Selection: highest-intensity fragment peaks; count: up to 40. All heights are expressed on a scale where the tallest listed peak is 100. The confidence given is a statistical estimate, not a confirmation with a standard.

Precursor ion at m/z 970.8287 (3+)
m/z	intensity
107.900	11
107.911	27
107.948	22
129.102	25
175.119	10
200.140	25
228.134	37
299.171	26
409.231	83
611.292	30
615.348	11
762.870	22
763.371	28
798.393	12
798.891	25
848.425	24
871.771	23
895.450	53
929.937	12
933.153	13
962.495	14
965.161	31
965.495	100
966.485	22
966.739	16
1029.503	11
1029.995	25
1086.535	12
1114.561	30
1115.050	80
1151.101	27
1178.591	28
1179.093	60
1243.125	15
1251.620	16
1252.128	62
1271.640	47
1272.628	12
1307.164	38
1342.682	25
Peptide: NLAAGQKGLSIAFDLATHRGYDSDHPR (prob. 90%)
Calculated mass: 2909.4533 Da
Bonds covered: 9 of 26
Taxon: Akkermansia muciniphila
Neutral mass: 2909.464 Da
Interpreted peaks: 175.12 (y1); 409.23 (y3); 611.29 (y5); 762.87 (y13^2); 1029.50 (y18^2); 1114.56 (y20^2); 1178.59 (y21^2); 228.13 (b2); 299.17 (b3); 1251.62 (b24^2); 1243.13 (b24-17^2); 200.14 (a2); 965.16 (p-17^3); 763.37 (y13^2 iso1); 965.50 (p-17^3 iso1); 1030.00 (y18^2 iso1); 1179.09 (y21^2 iso1)

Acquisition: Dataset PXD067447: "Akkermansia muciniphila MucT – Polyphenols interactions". The sample material stems from Akkermansia muciniphila ATCC BAA-835. The sample: strain: MucT (ATCC BAA-835); material: cells; medium: basal medium; treatment: vehicle control; time: 12 h. Proteins were digested with trypsin. Instrument: Orbitrap Exploris 480; fragmentation: HCD.